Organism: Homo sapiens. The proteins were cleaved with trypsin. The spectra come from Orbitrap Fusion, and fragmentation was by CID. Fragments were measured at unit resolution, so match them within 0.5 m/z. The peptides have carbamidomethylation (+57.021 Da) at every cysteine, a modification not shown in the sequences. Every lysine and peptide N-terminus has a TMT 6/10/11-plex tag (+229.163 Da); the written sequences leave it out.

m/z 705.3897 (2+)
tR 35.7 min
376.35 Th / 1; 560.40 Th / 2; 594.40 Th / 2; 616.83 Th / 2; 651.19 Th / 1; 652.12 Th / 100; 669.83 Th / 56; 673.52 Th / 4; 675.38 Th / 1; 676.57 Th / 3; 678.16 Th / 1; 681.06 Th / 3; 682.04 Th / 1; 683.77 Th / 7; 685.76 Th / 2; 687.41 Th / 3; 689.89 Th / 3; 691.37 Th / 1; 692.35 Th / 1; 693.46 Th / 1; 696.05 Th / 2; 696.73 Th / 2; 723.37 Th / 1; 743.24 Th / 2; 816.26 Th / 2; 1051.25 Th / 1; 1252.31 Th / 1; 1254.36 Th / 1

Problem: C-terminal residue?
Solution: Lysine, K.

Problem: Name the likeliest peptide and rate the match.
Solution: ETNIESMK [confident, 99%]

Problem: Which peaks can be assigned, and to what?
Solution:
y_3 594.40
b_4 687.41

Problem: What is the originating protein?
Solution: DNA (cytosine-5)-methyltransferase 3A (DNMT3A, Q9Y6K1), residues 155 to 162.

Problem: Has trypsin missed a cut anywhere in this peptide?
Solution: There are none.

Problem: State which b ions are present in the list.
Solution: b4.

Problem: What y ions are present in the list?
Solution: y3.